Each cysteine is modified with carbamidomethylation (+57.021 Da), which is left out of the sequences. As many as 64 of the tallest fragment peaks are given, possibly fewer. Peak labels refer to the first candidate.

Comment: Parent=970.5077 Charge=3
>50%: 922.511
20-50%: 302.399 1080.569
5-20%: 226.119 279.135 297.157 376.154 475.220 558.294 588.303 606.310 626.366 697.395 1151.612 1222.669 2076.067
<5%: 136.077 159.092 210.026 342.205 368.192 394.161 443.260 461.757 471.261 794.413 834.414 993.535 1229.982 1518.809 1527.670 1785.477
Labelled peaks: 136.077 imm(Y) | 226.119 internal PQ | 368.192 internal PQAA | 376.154 b(3)-H2O | 394.161 b(3) | 461.757 y(9)++ | 471.261 internal PPLY | 475.220 b(4)-H2O | 558.294 internal PPLYS | 588.303 b(5)-H2O | 606.310 b(5) | 626.366 y(6) | 697.395 y(7) | 794.413 y(17)-H2O++ | 834.414 b(7) | 922.511 y(9) | 993.535 y(10) | 1080.569 y(11) | 1151.612 y(12) | 1222.669 y(13) | 1518.809 y(16) | 2076.067 y(21)
Shortlist:
1. EYTVLLDPPLYSPQAAASAPQAPVSAPR - 0.90
PTMs: none
Precursor error: +1.4 ppm
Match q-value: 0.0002

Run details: Proteins were proteolysed with trypsin. Acquired on Orbitrap Fusion. Note that fragments of known charge are reported as if singly charged.